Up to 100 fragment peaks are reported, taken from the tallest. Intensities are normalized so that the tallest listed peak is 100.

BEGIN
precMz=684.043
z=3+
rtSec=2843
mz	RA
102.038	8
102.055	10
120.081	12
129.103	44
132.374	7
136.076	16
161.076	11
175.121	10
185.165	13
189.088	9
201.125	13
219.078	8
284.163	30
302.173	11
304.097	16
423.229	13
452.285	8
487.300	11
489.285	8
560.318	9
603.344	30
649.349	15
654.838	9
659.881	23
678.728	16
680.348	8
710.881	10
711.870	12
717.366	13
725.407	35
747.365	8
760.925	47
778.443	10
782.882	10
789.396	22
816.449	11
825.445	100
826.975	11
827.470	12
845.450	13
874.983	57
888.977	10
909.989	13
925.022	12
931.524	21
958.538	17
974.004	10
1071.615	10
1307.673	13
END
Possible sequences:
  TSLVEAMLFNTGAITRLGR - secure
Modified residues: none
Chemical formula: C89H152N26O27S
Theoretical neutral mass: 2049.1041 Da
Matched intensity: 53%
Backbone bonds with an ion: 9 of 18
From protein: Elongation factor G (SAMN02745219_00901, A0A1M6DGA6)
Identified fragments: [(825.445, "y15(2+)"), (874.983, "y16(2+)"), (760.925, "y14(2+)"), (725.407, "y13(2+)"), (284.163, "b3-H2O"), (603.344, "y11(2+)"), (659.881, "y12(2+)"), (931.524, "y17(2+)"), (845.450, "b8"), (201.125, "internal-SL"), (909.989, "b17(2+)"), (120.081, "imm. F"), (302.173, "b3"), (816.449, "y15-H2O(2+)"), (102.055, "imm. E"), (175.121, "y1"), (189.088, "b2")]
Probable second peptide in the scan: RPDGSYIKFDENAAVIIKDDKSPR, charge 4, m/z 684.36; its peaks: y4 487.300, b7 789.396, y8 958.538, y9 1071.615

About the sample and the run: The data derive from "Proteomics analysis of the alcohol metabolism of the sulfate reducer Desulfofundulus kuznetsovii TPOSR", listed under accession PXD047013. This sample is of Desulfofundulus sp. TPOSR origin. Conditions of this sample: strain: TPOSR (DSM 110707); genome: GCF_011393055.1; material: cells; treatment: lactate (20 mM) as electron donor; time: mid-exponential phase. Cleaved with trypsin. MS2 spectra: HCD, acquired on Orbitrap Exploris 480.